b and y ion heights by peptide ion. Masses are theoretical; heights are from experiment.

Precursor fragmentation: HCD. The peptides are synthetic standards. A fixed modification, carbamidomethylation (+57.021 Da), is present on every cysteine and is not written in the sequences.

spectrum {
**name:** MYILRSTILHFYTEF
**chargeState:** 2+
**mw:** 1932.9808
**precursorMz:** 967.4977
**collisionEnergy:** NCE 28
m/e, Relative intensity, label
295.129, 45, y2
559.240, 5, y4
614.847, 100, b10++
688.381, 81, b11++
769.913, 38, b12++
820.437, 25, b13++
820.446, 25, y13++
843.367, 22, y6
884.958, 25, b14++
978.544, 27, b8
1091.628, 88, b9
1228.687, 35, b10
1375.755, 16, b11
}

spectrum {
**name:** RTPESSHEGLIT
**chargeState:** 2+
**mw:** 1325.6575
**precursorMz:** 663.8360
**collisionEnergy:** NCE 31
m/e, Relative intensity, label
120.066, 1, y1
233.150, 2, y2
258.156, 1, b2
398.191, 10, b7++
462.712, 24, b8++
484.251, 2, b4
491.223, 100, b9++
547.765, 54, b10++
571.283, 2, b5
604.307, 11, b11++
658.315, 6, b6
669.357, 1, y6
795.374, 7, b7
924.417, 2, b8
981.438, 3, b9
1069.516, 1, y10
1094.522, 4, b10
}

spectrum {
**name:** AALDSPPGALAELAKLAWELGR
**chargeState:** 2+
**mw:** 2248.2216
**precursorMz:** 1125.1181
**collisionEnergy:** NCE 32
m/e, Relative intensity, label
175.119, 8, y1
232.140, 5, y2
345.224, 11, y3
474.267, 8, y4
660.346, 7, y5
731.383, 17, y6
844.468, 20, y7
847.983, 16, y16++
896.509, 100, y17++
940.025, 12, y18++
972.562, 10, y8
1043.600, 19, y9
1156.684, 13, y10
1285.726, 12, y11
1356.763, 18, y12
1469.848, 20, y13
1597.906, 8, y15
1694.959, 29, y16
1792.012, 6, y17
}

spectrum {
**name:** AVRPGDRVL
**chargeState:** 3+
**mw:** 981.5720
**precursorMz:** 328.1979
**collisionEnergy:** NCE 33
m/e, Relative intensity, label
132.102, 17, y1
171.113, 5, b2
328.690, 18, y6++
376.712, 7, b7++
387.271, 26, y3
406.741, 60, y7++
456.275, 93, y8++
502.298, 8, y4
559.320, 27, y5
656.373, 100, y6
}

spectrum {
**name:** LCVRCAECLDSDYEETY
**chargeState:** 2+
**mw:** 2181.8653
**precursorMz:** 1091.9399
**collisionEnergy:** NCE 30
m/e, Relative intensity, label
182.081, 53, y1
274.122, 24, b2
283.129, 59, y2
525.220, 32, b8++
529.292, 14, b4
639.275, 27, b10++
682.791, 14, b11++
689.322, 9, b5
740.305, 38, b12++
760.359, 25, b6
821.837, 10, b13++
889.402, 70, b7
1049.432, 35, b8
1162.517, 43, b9
1277.544, 87, b10
1364.576, 19, b11
1479.603, 100, b12
1642.666, 24, b13
1771.708, 25, b14
1900.751, 12, b15
}

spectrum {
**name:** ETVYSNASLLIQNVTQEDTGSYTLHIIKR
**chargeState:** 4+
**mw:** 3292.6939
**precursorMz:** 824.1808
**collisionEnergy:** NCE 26
m/e, Relative intensity, label
175.119, 8, y1
231.098, 8, b2
303.214, 3, y2
330.166, 8, b3
416.298, 4, y3
493.229, 3, b4
529.382, 3, y4
554.293, 2, y14+++
580.261, 1, b5
587.976, 4, y15+++
594.348, 5, y10++
644.872, 7, y11++
666.441, 4, y5
701.699, 7, y18+++
702.386, 11, y12++
739.394, 5, y19+++
765.341, 5, b7
766.907, 24, y13++
830.936, 18, y14++
852.373, 4, b8
880.573, 2, y7
881.460, 100, y15++
930.994, 21, y16++
934.498, 2, y25+++
965.457, 11, b9
988.016, 43, y17++
1040.535, 2, b28+++
1052.045, 34, y18++
1078.542, 11, b10
1108.587, 20, y19++
1165.129, 9, y20++
1221.671, 3, y21++
1288.737, 3, y11
1403.764, 2, y12
1433.727, 2, b13
}

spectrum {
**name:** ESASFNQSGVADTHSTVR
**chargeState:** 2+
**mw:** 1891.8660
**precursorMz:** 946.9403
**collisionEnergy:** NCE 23
m/e, Relative intensity, label
175.119, 38, y1
375.235, 10, y3
462.267, 37, y4
599.326, 15, y5
686.334, 14, y13++
700.374, 90, y6
759.868, 36, y14++
764.321, 13, b7
803.384, 67, y15++
815.401, 34, y7
838.903, 46, y16++
882.419, 15, y17++
886.438, 100, y8
985.506, 13, y9
1007.443, 32, b10
1042.528, 64, y10
1129.560, 77, y11
1193.507, 16, b12
1257.618, 38, y12
1371.661, 14, y13
}

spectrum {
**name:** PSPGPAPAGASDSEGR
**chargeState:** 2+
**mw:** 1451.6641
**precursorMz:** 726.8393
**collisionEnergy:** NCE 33
m/e, Relative intensity, label
175.119, 3, y1
185.092, 6, b2
232.140, 4, y2
282.145, 8, b3
339.166, 3, b4
448.215, 7, y4
473.715, 23, y10++
557.760, 12, y12++
586.271, 5, y13++
634.797, 100, y14++
650.274, 5, y6
678.313, 18, y15++
721.311, 6, y7
778.333, 10, y8
849.370, 6, y9
946.422, 57, y10
1017.460, 5, y11
1114.512, 11, y12
1171.534, 6, y13
}

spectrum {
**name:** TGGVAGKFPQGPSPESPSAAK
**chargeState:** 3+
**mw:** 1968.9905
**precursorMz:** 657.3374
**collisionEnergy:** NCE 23
m/e, Relative intensity, label
147.113, 1, y1
159.076, 8, b2
216.098, 20, b3
218.150, 1, y2
315.166, 28, b4
386.203, 13, b5
393.703, 11, y8++
408.224, 1, b9++
437.219, 2, y9++
472.253, 4, b10++
473.272, 3, y5
485.746, 19, y10++
500.764, 5, b11++
514.256, 15, y11++
549.291, 1, b12++
560.304, 2, y6
571.320, 2, b7
592.807, 6, b13++
626.812, 13, y13++
689.346, 2, y7
700.346, 5, y14++
718.388, 8, b8
749.370, 1, b16++
764.394, 3, y15++
786.399, 21, y8
792.904, 44, y16++
828.423, 100, y17++
873.431, 4, y9
876.931, 1, b19++
877.957, 5, y18++
906.468, 13, y19++
934.979, 4, y20++
943.500, 8, b10
970.484, 9, y10
1000.521, 8, b11
1027.505, 10, y11
1184.606, 1, b13
1252.617, 2, y13
}

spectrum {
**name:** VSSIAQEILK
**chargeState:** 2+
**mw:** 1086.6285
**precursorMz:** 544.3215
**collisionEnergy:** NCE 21
m/e, Relative intensity, label
147.113, 14, y1
187.108, 57, b2
260.197, 10, y2
274.140, 8, b3
351.213, 2, y6++
373.281, 3, y3
387.224, 11, b4
407.755, 3, y7++
451.271, 24, y8++
458.261, 7, b5
494.787, 16, y9++
502.324, 8, y4
586.320, 2, b6
630.382, 26, y5
701.419, 100, y6
715.362, 2, b7
814.503, 24, y7
828.446, 3, b8
901.535, 97, y8
941.530, 5, b9
988.567, 40, y9
}